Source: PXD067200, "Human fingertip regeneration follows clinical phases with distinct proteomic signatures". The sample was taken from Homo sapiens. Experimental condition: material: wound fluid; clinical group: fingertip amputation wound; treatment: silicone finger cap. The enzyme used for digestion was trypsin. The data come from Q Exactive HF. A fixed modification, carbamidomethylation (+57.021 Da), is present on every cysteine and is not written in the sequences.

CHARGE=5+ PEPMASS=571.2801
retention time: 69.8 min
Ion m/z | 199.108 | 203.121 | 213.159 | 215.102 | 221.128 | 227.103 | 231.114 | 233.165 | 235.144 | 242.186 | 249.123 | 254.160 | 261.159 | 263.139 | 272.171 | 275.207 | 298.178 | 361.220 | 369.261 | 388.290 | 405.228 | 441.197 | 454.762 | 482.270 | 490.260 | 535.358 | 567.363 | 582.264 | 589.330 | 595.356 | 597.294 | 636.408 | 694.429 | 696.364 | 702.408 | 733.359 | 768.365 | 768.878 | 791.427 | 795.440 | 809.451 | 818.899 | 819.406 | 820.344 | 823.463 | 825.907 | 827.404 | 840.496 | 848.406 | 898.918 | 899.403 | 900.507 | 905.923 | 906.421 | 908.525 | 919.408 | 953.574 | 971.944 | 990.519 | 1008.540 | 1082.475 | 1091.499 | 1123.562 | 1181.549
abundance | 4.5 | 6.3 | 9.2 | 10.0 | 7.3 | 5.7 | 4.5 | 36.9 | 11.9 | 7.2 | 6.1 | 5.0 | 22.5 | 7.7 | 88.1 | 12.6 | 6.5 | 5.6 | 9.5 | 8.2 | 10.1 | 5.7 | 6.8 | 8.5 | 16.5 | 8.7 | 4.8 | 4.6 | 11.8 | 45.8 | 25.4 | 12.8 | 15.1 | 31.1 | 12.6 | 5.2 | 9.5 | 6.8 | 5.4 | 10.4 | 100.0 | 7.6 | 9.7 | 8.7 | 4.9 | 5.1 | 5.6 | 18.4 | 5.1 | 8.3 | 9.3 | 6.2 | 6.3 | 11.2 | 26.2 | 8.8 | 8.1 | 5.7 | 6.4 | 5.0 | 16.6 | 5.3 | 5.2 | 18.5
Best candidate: no peptide assigned
Precursor neutral mass: 2851.364 Da